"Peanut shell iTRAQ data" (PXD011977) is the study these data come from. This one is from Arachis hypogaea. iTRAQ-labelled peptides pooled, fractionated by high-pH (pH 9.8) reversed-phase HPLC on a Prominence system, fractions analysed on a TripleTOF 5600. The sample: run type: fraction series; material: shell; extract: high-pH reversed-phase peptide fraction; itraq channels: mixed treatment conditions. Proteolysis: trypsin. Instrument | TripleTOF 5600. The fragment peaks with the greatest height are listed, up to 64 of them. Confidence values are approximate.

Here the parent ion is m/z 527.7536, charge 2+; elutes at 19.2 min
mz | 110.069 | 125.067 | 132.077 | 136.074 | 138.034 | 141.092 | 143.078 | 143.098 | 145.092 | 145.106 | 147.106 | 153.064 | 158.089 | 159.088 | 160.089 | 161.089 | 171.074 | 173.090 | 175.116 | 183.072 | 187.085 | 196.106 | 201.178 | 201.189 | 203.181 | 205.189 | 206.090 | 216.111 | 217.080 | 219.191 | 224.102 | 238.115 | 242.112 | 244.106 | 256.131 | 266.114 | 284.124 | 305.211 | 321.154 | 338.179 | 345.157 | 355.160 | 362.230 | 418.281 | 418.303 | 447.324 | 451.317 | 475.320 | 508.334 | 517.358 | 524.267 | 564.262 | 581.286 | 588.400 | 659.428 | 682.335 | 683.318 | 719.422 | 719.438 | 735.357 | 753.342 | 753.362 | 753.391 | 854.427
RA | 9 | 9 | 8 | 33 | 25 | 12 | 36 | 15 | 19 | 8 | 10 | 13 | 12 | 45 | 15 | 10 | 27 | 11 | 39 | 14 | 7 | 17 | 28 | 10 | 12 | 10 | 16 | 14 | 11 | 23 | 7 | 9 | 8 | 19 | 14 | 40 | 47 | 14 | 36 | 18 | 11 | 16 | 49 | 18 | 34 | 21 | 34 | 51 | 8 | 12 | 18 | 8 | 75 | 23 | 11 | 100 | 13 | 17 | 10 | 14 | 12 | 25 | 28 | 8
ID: [Acetyl]-ASTATGWYR
Est. probability: 0.99
Elemental formula: C47H67N13O15; Calculated monoisotopic mass: 1053.4880 Da; Order not shown by the fragments: A1-S2
Assignments:
m/z 682.34: y5
m/z 581.29: y4
m/z 284.12: b3-H2O
m/z 175.12: y1
m/z 321.15: y2-NH3
m/z 136.07: imm(Y)
m/z 753.36: y6
m/z 338.18: y2
m/z 524.27: y3
m/z 355.16: b4-H2O
m/z 735.36: y6-H2O
m/z 173.09: a2
m/z 345.16: internal TGW
m/z 854.43: y7
m/z 564.26: y4-NH3